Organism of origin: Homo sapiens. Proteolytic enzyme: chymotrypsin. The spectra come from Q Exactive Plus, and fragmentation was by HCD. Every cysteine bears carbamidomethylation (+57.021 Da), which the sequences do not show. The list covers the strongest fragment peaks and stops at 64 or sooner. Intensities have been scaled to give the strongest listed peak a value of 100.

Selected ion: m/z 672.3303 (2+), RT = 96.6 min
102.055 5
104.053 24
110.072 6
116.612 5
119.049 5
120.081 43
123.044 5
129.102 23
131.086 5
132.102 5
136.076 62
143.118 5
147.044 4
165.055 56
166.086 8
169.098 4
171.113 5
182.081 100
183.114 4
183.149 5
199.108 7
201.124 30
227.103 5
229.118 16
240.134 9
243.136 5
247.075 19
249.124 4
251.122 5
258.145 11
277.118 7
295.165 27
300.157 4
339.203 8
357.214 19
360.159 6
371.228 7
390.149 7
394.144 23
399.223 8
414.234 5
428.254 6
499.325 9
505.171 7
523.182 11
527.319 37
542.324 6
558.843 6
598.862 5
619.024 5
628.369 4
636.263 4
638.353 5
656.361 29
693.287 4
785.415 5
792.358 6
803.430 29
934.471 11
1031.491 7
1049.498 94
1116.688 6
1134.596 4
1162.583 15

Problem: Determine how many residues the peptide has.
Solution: 11 amino acid residues.

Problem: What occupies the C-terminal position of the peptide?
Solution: That is tyrosine (Y).

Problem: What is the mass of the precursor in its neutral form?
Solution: From (m/z − 1.00728) × 2 we get 1342.646 Da.

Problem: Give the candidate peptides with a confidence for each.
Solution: KEVGIEFMDLY
P(correct): 99%

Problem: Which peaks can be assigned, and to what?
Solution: imm. E 102.055, imm. M 104.053, imm. F 120.081, imm. Y 136.076, int GI-CO 143.118, int GI 171.113, y1 182.081, int EV-CO 201.124, int EV 229.118, b2-H2O 240.134, int IE 243.136, int MD 247.075, int EF-CO 249.124, b2 258.145, int EF 277.118, y2 295.165, int GIE 300.157, b3-H2O 339.203, b3 357.214, int MDL 360.159, int FMD 394.144, int EVGI 399.223, b4 414.234, a5 499.325, b5 527.319, a6 628.369, b6-H2O 638.353, b6 656.361, b7-H2O 785.415, b7 803.430, b8 934.471, b9-H2O 1031.491, b9 1049.498, b10 1162.583

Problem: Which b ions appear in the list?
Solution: b2, b3, b4, b5, b6, b7, b8, b9 and b10.

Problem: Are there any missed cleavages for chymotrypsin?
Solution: Cleavage was missed after F7 and L10, for a total of 2.

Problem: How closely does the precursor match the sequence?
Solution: Taking 672.3312 as the calculated m/z, the error equals -1.4 ppm.